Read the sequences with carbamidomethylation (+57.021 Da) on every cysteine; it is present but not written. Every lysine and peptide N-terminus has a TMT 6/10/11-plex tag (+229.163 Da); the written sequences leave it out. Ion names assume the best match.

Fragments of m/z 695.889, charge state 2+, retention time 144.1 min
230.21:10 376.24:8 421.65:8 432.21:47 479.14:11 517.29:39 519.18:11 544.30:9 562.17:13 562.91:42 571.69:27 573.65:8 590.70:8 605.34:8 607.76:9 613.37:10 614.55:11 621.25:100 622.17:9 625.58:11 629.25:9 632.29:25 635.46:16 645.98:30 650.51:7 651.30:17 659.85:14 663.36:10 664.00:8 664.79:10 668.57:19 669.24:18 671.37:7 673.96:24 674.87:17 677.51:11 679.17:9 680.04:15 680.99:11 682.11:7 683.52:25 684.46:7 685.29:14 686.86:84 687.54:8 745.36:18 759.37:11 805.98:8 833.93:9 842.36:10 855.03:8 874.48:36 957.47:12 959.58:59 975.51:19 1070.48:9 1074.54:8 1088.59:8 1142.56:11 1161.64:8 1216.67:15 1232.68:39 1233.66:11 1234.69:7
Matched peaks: 517.29 y(4), 759.37 y(6) +LE, 959.58 y(8) +SI, 1074.54 y(9) +D, 432.21 b(2) +SD, 519.18 b(3) +S, 632.29 b(4) +I, 745.36 b(5) +L, 874.48 b(6) +E, 975.51 b(7) +T, 1088.59 b(8) +L, 1216.67 b(9) +Q, 957.47 b(7)-H2O, 686.86 precursor-H2O²⁺
Peptide: SDSILETLQR (prob. 0.99)
Formula: C56[13C]4H104N15[15N]O21 | Theoretical neutral mass: 1389.7666 Da | Bonds covered: 9 of 9 | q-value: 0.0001 | Source protein: NADH dehydrogenase [ubiquinone] flavoprotein 2, mitochondrial (Ndufv2, P19234) | Protein positions: 144-153 | Species: Rattus norvegicus | Precursor neutral mass: 1389.763 Da | Order not fixed by the main ion series: none

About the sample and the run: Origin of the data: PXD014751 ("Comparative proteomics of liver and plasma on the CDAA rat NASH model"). Sample origin: Rattus norvegicus. Recorded for this sample: strain: Han Wistar (RjHan:WI); time: 12 weeks on diet; diet: CDAA and CSAA animals mixed in one TMT plex. Digestion protease: trypsin. The measurements used Orbitrap Fusion Lumos as the mass spectrometer and CID for fragmentation. Fragments were measured at unit resolution, so match them within 0.5 m/z.